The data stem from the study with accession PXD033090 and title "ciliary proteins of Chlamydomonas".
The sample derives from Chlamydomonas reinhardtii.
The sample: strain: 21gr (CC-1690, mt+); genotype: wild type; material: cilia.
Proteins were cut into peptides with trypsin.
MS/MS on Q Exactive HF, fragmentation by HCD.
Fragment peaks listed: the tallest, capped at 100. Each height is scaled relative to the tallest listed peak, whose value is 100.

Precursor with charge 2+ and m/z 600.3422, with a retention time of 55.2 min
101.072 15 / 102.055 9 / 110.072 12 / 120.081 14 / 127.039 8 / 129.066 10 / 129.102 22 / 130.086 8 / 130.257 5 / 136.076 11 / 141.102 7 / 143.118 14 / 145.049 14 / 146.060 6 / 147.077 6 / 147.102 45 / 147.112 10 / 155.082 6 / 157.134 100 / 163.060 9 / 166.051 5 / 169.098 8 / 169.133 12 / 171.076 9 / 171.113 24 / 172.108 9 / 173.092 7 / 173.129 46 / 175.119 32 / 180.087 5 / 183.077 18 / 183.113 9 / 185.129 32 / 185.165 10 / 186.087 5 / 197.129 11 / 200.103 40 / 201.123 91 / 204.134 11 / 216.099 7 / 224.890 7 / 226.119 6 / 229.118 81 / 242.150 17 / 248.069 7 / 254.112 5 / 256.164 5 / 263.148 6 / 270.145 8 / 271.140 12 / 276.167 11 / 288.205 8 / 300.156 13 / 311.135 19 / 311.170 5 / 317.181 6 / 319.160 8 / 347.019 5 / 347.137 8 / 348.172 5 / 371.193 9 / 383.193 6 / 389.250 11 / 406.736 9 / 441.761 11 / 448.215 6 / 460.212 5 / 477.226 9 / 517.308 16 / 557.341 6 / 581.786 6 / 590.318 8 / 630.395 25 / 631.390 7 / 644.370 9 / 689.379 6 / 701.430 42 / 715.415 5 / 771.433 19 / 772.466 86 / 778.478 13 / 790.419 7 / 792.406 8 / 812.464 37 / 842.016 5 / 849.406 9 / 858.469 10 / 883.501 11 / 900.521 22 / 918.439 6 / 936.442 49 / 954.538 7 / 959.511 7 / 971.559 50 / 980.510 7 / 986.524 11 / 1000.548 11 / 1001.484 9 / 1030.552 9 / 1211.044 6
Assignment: VEAQAALQTIR
Confidence: 99%
Runners-up: none found
Calculated mass: 1198.6670 Da; Precursor mass error: +2.4 ppm; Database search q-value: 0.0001; Protein's organism: Chlamydomonas reinhardtii; Precursor neutral mass: 1198.670 Da; Stretches of unproven order: V1-E2
Identified fragments: 101.072: immonium Q; 102.055: immonium E; 175.119: y1; 201.123: a2; 229.118: b2; 256.164: int AAL; 271.140: int AQA; 288.205: y2; 300.156: b3; 389.250: y3; 441.761: y8-18^2; 517.308: y4; 630.395: y5; 701.430: y6; 772.466: y7; 883.501: y8-17; 900.521: y8; 954.538: y9-17; 971.559: y9